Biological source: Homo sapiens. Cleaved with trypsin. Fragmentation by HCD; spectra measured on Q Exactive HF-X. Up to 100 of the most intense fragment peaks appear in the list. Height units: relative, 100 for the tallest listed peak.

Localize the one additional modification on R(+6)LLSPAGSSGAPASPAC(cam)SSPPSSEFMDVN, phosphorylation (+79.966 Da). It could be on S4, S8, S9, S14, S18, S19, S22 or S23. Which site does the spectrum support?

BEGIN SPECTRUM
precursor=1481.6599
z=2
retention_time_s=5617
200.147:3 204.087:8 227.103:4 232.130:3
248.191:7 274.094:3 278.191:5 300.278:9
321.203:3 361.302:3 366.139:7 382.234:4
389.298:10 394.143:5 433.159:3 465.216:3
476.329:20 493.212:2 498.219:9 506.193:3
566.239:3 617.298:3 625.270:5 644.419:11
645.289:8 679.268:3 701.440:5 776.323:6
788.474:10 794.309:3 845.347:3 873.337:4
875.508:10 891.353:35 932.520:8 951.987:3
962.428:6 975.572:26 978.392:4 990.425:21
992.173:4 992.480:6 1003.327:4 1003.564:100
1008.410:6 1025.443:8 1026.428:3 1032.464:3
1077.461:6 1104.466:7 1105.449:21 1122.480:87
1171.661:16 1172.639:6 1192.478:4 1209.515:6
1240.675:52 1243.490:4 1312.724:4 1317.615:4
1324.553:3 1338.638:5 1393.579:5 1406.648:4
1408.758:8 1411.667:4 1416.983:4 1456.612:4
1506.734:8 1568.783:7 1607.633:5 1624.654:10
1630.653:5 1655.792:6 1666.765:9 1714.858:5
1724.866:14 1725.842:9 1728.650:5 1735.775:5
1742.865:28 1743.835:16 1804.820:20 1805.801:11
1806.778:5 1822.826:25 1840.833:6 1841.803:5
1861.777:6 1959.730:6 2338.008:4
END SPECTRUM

Putting the modification on S14 matches b16 at 1506.734, y15 at 1624.654 and b17 at 1666.765; putting it on S18 does not. Checked against b9 at 875.508, b11 at 1003.564 and b13 at 1171.661: S14 fits, no fit for S9. S14 fits b16 at 1506.734, y15 at 1624.654 and b17 at 1666.765; the alternative, S19, fails to. R(+6)LLSPAGSSGAPAS(ph)PAC(cam)SSPPSSEFMDVN, modified at S14.

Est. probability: 0.99
Peak assignments: 232.13 [y2]; 625.27 [y5]; 1025.44 [y9]; 1122.48 [y10]; 1209.52 [y11]; 1624.65 [y15]; 1959.73 [y18]; 389.30 [b3]; 476.33 [b4]; 644.42 [b6]; 701.44 [b7]; 788.47 [b8]; 875.51 [b9]; 932.52 [b10]; 1003.56 [b11]; 1171.66 [b13]; 1338.64 [b14]; 1506.73 [b16]; 1666.77 [b17]; 1840.83 [b19]; 2338.01 [b24]; 1008.41 [y9-NH3]; 1104.47 [y10-H2O]; 1105.45 [y10-NH3]; 1192.48 [y11-NH3]; 1607.63 [y15-NH3]; 1861.78 [y18-H3PO4]; 1240.68 [b14-H3PO4]; 1408.76 [b16-H3PO4]; 1568.78 [b17-H3PO4]; 1735.78 [b18-H2O]; 1742.87 [b19-H3PO4]; 1822.83 [b19-H2O]; 1406.65 [b28-H2O++]; 361.30 [a3]; 975.57 [a11]; 394.14 [internal-FMD]; 493.21 [internal-FMDV]; 498.22 [internal-PPSSE]; 645.29 [internal-PPSSEF]